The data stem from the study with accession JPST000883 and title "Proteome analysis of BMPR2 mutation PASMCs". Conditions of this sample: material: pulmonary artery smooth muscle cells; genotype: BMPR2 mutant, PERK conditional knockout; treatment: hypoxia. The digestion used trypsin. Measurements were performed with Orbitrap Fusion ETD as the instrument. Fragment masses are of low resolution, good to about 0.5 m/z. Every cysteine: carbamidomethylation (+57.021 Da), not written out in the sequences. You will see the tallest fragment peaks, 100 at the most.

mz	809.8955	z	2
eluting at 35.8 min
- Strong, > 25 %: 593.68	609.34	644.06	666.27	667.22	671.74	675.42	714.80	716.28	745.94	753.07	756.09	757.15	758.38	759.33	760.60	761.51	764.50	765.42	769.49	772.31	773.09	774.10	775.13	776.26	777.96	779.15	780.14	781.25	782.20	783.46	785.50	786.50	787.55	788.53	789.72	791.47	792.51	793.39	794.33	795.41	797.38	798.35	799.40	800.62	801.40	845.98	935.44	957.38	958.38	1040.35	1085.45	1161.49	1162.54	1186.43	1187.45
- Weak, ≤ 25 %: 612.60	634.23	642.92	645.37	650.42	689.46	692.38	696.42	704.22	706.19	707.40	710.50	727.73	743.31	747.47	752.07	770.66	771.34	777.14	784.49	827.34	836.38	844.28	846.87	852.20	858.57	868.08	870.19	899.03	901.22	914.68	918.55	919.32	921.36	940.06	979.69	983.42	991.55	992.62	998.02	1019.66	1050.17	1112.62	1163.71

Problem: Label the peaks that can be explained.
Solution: 609.34 y5 | 666.27 y6 +G | 797.38 y7 +M | 957.38 y8 +C | 1085.45 y9 +Q | 1186.43 y10 +T | 593.68 y10++ | 675.42 y11++ +Y | 645.37 b6-NH3 | 800.62 p-H2O++ | 667.22 y6 13C | 958.38 y8 13C | 1187.45 y10 13C

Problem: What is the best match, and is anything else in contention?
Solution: VGLYTQCMGPSHLR
Estimated confidence: 0.99

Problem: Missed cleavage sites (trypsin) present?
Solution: No site was missed.

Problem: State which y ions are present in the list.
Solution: y5, y6, y7, y8, y9, y10 and y11.